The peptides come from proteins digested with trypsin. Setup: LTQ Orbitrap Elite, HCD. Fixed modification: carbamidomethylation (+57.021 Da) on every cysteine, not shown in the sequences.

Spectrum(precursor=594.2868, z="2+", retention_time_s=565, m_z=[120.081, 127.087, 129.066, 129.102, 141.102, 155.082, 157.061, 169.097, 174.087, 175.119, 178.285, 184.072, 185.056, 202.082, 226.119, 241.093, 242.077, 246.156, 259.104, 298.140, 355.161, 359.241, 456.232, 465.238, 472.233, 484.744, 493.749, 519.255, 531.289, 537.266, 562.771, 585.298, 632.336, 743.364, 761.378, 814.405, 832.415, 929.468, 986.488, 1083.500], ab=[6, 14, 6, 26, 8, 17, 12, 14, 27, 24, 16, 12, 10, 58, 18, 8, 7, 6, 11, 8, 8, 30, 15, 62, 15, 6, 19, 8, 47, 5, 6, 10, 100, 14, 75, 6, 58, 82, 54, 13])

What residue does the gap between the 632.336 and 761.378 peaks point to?
The spacing of 129.042 matches glutamate (E), whose residue mass is 129.043.

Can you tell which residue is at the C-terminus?
R (arginine).

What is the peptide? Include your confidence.
NSGPAETGDLAR (prob. 99%)

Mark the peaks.
- 175.12: y1
- 246.16: y2
- 359.24: y3
- 531.29: y5
- 632.34: y6
- 761.38: y7
- 832.42: y8
- 929.47: y9
- 465.24: y9++
- 986.49: y10
- 493.75: y10++
- 537.27: y11++
- 202.08: b2
- 259.10: b3
- 743.36: y7-H2O
- 814.41: y8-H2O
- 456.23: y9-H2O++
- 484.74: y10-H2O++
- 184.07: b2-H2O
- 185.06: b2-NH3
- 241.09: b3-H2O
- 242.08: b3-NH3
- 174.09: a2
- 127.09: int GP-CO
- 141.10: int PA-CO
- 155.08: int GP
- 169.10: int PA
- 226.12: int GPA
- 298.14: int PAE
- 355.16: int GPAE

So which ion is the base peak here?
The peak at m/z 632.336 comes from y6, that is, the last 6 residues (TGDLAR), charge 1+.

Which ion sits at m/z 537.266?
m/z 537.266 is assigned as y11++, that is, the last 11 residues (SGPAETGDLAR), charge 2+.

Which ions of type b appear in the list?
b2 and b3.

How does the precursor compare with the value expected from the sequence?
The calculated m/z equals 594.2862; accordingly, the error equals +1.0 ppm.